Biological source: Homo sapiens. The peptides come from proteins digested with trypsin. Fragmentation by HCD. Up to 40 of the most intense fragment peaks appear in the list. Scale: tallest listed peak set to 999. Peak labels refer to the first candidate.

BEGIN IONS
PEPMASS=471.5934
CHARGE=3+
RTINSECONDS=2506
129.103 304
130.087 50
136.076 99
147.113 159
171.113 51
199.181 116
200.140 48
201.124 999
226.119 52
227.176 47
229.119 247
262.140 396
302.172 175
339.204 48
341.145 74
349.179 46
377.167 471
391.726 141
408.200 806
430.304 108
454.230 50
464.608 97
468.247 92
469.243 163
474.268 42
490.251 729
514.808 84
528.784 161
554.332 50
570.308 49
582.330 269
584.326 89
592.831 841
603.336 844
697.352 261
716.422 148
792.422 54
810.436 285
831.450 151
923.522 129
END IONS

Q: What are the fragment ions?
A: 201.124 a(2), 603.336 y(5), 592.831 y(10)++, 490.251 y(4), 377.167 y(3), 262.140 y(2), 129.103 y(1)-H2O, 810.436 b(7), 582.330 b(5), 697.352 b(6), 229.119 b(2), 302.172 y(5)++, 469.243 internal-KPQN[+0.9840], 528.784 y(9)++, 147.113 y(1), 831.450 y(7), 716.422 y(6), 923.522 b(8), 199.181 internal-LL-CO, 341.145 internal-PQN[+0.9840], 792.422 b(7)-H2O, 226.119 internal-PQ, 554.332 a(5), 130.087 y(1)-NH3, 454.230 internal-PQN[+0.9840]L, 339.204 b(3)-H2O, 227.176 internal-LL, 349.179 b(6)++

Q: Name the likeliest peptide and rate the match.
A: {"DLKPQN[+0.9840]LLIDDK": "99%"}

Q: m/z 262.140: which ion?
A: Ion: y(2). m/z: 262.140. Corresponds to the last 2 residues (DK), charge 1+.

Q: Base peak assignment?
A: That peak, m/z 201.124, is a(2): the first 2 residues (DL), charge 1+, minus CO.

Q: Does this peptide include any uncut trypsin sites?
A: It has none.